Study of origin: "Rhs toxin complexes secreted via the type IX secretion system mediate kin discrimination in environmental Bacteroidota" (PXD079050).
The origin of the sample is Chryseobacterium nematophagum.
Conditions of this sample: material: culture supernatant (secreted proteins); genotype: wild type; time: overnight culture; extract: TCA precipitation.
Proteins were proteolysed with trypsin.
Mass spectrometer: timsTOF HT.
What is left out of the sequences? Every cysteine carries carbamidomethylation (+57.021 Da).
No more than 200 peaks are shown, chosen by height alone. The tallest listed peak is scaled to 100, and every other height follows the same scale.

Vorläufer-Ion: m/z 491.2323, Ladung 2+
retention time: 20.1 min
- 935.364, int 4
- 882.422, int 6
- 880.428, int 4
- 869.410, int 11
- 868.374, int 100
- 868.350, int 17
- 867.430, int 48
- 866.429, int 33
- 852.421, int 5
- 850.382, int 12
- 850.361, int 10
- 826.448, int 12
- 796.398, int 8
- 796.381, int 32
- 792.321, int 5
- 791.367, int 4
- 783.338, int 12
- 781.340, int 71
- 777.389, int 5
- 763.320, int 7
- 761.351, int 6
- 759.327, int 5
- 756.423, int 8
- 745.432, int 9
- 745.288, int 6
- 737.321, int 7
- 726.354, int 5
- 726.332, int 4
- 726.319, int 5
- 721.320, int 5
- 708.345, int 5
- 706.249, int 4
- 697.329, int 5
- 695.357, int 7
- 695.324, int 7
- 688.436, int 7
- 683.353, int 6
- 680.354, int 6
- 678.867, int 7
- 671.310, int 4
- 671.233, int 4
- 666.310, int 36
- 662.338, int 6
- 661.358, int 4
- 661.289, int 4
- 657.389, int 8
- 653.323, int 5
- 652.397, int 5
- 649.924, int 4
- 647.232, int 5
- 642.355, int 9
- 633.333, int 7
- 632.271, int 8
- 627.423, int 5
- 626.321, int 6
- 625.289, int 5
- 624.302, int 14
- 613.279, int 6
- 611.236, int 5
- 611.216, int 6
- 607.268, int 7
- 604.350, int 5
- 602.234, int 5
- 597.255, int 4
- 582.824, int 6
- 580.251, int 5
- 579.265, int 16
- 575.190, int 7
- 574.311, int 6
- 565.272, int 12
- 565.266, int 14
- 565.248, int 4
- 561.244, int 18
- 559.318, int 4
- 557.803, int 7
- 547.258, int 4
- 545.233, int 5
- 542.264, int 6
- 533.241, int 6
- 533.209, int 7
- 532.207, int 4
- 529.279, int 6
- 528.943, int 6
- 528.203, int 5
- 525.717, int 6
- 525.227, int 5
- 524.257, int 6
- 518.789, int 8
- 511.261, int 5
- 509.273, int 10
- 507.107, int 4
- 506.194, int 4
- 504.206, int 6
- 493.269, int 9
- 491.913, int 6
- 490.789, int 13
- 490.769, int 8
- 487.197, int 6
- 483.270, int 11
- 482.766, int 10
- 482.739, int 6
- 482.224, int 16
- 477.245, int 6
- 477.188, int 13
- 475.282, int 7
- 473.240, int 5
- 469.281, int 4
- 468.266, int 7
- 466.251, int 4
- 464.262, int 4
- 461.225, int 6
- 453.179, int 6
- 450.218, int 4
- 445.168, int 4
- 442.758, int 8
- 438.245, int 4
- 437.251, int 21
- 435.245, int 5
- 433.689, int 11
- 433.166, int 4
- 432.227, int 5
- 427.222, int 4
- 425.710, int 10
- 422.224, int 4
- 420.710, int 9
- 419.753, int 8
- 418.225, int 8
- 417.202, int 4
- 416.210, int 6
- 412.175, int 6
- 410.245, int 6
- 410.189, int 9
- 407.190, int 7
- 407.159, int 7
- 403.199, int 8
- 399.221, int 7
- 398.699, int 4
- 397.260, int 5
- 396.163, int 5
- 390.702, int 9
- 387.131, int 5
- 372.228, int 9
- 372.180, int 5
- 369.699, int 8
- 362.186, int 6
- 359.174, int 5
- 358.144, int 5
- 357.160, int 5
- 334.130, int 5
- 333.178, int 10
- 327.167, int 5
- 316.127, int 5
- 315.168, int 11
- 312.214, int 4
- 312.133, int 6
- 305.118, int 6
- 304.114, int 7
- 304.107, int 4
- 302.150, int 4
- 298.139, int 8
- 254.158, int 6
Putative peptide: LSDTMTEGK
Match confidence: 99%
Error: +1.6 ppm | Matched intensity: 21% | Bonds covered: 5 of 8 | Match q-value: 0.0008 | Observed mass: 980.450 Da
Ions assigned: 298.139 b(3)-18, 304.114 int SDT, 315.168 y(3)-18, 333.178 y(3), 417.202 b(4), 482.224 parent-18^2, 547.258 y(5)-18, 565.266 y(5), 666.310 y(6), 781.340 y(7), 850.361 y(8)-18, 868.374 y(8)